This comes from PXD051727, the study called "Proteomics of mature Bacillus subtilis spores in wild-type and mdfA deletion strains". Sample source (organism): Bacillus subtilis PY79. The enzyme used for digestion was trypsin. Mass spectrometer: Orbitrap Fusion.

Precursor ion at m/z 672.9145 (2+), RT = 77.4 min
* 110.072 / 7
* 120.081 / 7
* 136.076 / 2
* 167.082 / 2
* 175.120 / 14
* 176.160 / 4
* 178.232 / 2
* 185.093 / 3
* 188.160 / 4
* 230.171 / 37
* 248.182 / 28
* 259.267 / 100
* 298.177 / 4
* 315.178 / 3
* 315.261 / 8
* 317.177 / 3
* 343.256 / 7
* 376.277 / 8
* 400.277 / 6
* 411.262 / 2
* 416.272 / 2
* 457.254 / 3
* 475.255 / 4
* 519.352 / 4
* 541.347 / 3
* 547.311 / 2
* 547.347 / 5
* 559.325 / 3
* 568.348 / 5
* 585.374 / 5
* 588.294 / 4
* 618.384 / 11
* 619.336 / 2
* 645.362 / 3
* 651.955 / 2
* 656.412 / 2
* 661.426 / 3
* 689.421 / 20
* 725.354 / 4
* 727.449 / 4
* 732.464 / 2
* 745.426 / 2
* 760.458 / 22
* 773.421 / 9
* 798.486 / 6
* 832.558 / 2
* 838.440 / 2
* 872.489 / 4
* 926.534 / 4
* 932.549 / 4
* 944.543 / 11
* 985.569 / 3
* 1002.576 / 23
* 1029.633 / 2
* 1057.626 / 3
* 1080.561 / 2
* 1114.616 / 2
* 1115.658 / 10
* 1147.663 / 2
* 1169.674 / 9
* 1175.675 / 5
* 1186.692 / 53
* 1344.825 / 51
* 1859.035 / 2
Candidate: (tmt)-LGFAAAPSLLR, 0.99
Chemical formula: C60[13C]4H106N15[15N]O15
Precursor mass error: +1.2 ppm
Share of listed intensity explained: 46%
Backbone bonds with an ion: 9 of 10
Protein: Putative aminotransferase YugH (yugH, Q795M6)
Residues: 243-253
Order taken from the database: P7-S8
Interpreted peaks: 1344.825 -> p+ | 230.171 -> intact tag | 1002.576 -> y10+ | 760.458 -> b6+ | 689.421 -> b5+ | 175.120 -> y1+ | 618.384 -> b4+ | 944.543 -> b8+ | 315.261 -> a1+ | 343.256 -> b1+ | 120.081 -> imm(F) | 400.277 -> b2+ | 798.486 -> y8+ | 547.347 -> b3+ | 585.374 -> y5+ | 568.348 -> y5-NH3+ | 519.352 -> a3+ | 727.449 -> y7+ | 298.177 -> internal-PSL | 926.534 -> b8-H2O+ | 1057.626 -> b9+ | 661.426 -> a5+ | 656.412 -> y6+ | 1029.633 -> a9+ | 732.464 -> a6+ | 411.262 -> internal-PSLL